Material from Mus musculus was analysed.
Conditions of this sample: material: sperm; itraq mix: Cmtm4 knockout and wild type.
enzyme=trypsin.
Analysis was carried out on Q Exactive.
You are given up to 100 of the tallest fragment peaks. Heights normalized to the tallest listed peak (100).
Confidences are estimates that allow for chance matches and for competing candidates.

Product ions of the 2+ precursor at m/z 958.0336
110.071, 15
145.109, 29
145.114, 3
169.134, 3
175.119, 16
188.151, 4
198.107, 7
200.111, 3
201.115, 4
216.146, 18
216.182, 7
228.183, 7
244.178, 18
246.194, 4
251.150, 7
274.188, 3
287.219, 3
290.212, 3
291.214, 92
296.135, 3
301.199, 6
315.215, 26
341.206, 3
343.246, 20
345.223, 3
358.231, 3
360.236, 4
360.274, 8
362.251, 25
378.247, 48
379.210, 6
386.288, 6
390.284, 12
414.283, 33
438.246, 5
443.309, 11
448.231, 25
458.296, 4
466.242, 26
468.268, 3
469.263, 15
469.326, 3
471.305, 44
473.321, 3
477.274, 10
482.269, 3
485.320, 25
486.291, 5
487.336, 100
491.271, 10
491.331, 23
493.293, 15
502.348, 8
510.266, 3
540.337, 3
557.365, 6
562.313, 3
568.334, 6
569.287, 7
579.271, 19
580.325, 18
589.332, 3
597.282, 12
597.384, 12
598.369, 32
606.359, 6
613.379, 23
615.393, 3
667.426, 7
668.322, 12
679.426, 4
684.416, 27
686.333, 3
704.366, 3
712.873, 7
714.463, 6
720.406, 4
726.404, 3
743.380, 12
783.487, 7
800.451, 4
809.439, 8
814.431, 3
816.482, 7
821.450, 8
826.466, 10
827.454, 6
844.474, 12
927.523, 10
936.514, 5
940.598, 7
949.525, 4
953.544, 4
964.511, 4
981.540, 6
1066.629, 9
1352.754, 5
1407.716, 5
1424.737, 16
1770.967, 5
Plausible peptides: {"[iTRAQ4plex]-RGQVTGTHLTNDISK[iTRAQ4plex]": 0.99}
PTMs: an iTRAQ 4-plex tag on the N-terminus and an iTRAQ 4-plex tag on K15
Calculated mass: 1914.0527 Da
Precursor mass error: -0.0 ppm
Share of listed intensity explained: 34%
From protein: Sterol-4-alpha-carboxylate 3-dehydrogenase, decarboxylating (Nsdhl, Q9R1J0)
Position in protein: 11-25
Organism: Mus musculus
Observed mass: 1914.053 Da
Order not fixed by the main ion series: R1-G2, V4-T7
Peak labels: 291.214 is y1; 378.247 is y2; 491.331 is y3; 606.359 is y4; 720.406 is y5; 821.450 is y6; 358.231 is b2; 486.291 is b3; 844.474 is b7; 981.540 is b8; 491.271 is b8^2; 1424.737 is b12; 712.873 is b12^2; 274.188 is y1-NH3; 360.236 is y2-H2O; 473.321 is y3-H2O; 589.332 is y4-NH3; 341.206 is b2-NH3; 469.263 is b3-NH3; 568.334 is b4-NH3; 726.404 is b6-NH3; 826.466 is b7-H2O; 827.454 is b7-NH3; 964.511 is b8-NH3; 482.269 is b8-H2O^2; 1407.716 is b12-NH3; 458.296 is a3; 816.482 is a7; 953.544 is a8; 949.525 is precursor-NH3^2; 296.135 is int. GTH; 466.242 is int. HLTN; 110.071 is imm. H; 145.109 is whole tag